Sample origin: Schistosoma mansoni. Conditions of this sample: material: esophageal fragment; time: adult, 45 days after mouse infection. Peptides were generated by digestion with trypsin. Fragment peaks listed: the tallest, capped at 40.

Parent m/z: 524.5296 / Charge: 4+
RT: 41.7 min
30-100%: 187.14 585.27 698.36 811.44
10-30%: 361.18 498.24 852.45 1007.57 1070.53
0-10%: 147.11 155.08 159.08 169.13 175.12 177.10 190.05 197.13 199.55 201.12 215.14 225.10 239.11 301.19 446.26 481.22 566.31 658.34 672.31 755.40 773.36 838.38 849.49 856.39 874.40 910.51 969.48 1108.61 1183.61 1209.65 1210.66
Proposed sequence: TITGFQTHTTPVLLSHGER
Certainty: confident
Close rivals: none close
PTMs: none; Molecular formula: C92H147N27O29; Intensity explained: 78%; Backbone bonds with an ion: 10 of 18; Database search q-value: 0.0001; Measured neutral mass: 2094.089 Da
Peak assignments:
internal TG	159.08
y1	175.12
a2	187.14
b2-H2O	197.13
internal LS	201.12
b2	215.14
internal SH	225.10
internal TH	239.11
y3	361.18
y4-NH3	481.22
y4	498.24
y5	585.27
y6	698.36
y7	811.44
y8	910.51
b9-H2O	969.48
y9	1007.57
b10-H2O	1070.53
y10	1108.61